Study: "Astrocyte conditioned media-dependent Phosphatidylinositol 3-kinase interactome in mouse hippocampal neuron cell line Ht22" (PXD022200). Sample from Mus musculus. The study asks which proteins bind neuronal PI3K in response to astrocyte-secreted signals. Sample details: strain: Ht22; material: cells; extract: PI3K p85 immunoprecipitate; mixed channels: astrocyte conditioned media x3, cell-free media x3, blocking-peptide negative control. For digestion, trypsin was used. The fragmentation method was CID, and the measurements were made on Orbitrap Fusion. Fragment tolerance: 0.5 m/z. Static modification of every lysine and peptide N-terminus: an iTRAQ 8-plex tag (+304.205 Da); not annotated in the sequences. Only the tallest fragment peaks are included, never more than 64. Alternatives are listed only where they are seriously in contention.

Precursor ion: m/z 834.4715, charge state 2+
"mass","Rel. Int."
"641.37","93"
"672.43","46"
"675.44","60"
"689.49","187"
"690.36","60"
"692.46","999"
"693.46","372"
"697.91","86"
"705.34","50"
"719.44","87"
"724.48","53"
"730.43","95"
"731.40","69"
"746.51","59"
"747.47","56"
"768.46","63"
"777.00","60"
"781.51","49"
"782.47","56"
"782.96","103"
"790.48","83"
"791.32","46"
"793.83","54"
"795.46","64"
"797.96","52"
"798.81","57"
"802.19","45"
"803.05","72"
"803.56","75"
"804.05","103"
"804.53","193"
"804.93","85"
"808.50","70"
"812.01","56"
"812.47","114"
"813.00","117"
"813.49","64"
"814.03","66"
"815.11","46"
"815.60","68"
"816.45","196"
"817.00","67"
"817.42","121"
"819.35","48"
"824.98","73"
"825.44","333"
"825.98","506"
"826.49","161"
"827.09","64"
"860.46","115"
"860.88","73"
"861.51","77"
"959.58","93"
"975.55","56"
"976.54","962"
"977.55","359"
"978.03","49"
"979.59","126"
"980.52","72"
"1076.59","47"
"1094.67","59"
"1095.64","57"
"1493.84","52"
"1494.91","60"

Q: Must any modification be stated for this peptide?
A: No modification to report.

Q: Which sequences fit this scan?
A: LRDTADGTFLVR 99%

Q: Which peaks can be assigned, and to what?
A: 641.37 b9²⁺, 672.43 b3-NH3, 675.44 y6-NH3, 689.49 b3, 690.36 b3 M+1, 692.46 y6, 693.46 y6 M+1, 697.91 b10²⁺, 790.48 b4, 791.32 b4 M+1, 825.44 parent-H2O²⁺, 860.46 y8-H2O, 959.58 b6-NH3, 976.54 b6, 977.55 b6 M+1, 979.59 y9, 980.52 y9 M+1, 1076.59 y10-H2O, 1094.67 y10, 1493.84 b11, 1494.91 b11 M+1

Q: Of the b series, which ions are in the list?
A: b3, b4, b6, b9, b10 and b11.

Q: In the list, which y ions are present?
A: y6, y9 and y10.

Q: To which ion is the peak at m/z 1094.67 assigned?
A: The annotation at m/z 1094.67 is y10, which stands for the last 10 residues (DTADGTFLVR), charge 1+.

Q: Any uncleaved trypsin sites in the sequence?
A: After R2; 1 in total.